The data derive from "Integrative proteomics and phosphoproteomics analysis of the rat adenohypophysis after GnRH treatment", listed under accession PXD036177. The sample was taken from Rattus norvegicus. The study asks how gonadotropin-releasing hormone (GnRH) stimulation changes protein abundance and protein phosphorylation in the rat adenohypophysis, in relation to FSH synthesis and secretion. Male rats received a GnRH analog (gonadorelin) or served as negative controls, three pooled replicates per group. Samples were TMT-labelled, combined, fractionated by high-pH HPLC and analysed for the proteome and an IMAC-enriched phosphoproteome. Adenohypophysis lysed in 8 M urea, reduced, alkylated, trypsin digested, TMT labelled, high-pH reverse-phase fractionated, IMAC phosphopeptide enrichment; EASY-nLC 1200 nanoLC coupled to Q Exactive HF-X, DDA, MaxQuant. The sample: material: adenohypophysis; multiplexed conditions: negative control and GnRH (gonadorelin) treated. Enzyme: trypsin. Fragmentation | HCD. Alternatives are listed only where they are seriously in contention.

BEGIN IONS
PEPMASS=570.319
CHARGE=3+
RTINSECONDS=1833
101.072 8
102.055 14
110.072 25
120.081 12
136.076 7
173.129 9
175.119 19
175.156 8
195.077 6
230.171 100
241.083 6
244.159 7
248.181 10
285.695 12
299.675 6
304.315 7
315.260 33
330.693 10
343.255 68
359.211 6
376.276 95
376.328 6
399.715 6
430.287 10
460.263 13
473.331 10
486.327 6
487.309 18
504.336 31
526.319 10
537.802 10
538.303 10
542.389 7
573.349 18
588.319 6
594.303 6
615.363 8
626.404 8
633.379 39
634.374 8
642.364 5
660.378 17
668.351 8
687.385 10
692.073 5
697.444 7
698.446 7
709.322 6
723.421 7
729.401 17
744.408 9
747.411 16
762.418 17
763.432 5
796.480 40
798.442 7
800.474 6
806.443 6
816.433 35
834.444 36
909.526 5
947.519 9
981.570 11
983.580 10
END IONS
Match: (+229.16)-ETLSSSLEEQK(+229.16) 0.99
Modified residues: a TMT 6/10/11-plex tag on the N-terminus and a TMT 6/10/11-plex tag on K11
Chemical formula: C67[13C]8H127N15[15N]2O27
Monoisotopic mass: 1707.9296 Da
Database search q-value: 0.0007
Stretches of unproven order: none
Identified fragments:
- 376.276: y1+ +K(+229.16)
- 504.336: y2+ +Q
- 633.379: y3+ +E
- 762.418: y4+ +E
- 359.211: b1+ +(+229.16)-E
- 460.263: b2+ +T
- 573.349: b3+ +L
- 660.378: b4+ +S
- 747.411: b5+ +S
- 834.444: b6+ +S
- 947.519: b7+ +L
- 486.327: y2-H2O+
- 487.309: y2-NH3+
- 244.159: y2-NH3++
- 615.363: y3-H2O+
- 744.408: y4-H2O+
- 642.364: b4-H2O+
- 729.401: b5-H2O+
- 816.433: b6-H2O+
- 806.443: a6+
- 101.072: imm(Q)
- 102.055: imm(E)
- 230.171: cleaved tag